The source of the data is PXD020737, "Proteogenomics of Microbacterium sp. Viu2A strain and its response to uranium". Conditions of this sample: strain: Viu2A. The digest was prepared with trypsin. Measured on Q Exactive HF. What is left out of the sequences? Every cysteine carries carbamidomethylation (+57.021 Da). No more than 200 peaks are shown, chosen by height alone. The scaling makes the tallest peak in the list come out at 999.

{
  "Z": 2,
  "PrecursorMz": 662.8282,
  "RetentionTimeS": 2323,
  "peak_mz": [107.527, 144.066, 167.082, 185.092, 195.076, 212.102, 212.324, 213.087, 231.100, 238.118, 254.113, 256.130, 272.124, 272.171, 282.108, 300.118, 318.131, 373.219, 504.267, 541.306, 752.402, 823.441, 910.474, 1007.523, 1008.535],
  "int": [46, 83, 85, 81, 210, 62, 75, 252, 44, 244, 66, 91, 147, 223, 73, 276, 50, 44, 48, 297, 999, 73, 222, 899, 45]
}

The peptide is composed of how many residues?
Length: 13 residues.

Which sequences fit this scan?
[Acetyl]-TSSPSAPNPATPR
Confidence: 0.99

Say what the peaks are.
144.066 is b(1) | 167.082 is internal SP-H2O | 185.092 is internal SP | 212.102 is internal PN | 213.087 is b(2)-H2O | 231.100 is b(2) | 238.118 is internal PSA-H2O | 254.113 is internal SSP-H2O | 256.130 is internal PSA | 272.124 is internal SSP | 272.171 is y(2) | 300.118 is b(3)-H2O | 318.131 is b(3) | 373.219 is y(3) | 504.267 is y(10) 2+ | 541.306 is y(5) | 752.402 is y(7) | 823.441 is y(8) | 910.474 is y(9) | 1007.523 is y(10) | 1008.535 is y(10) 13C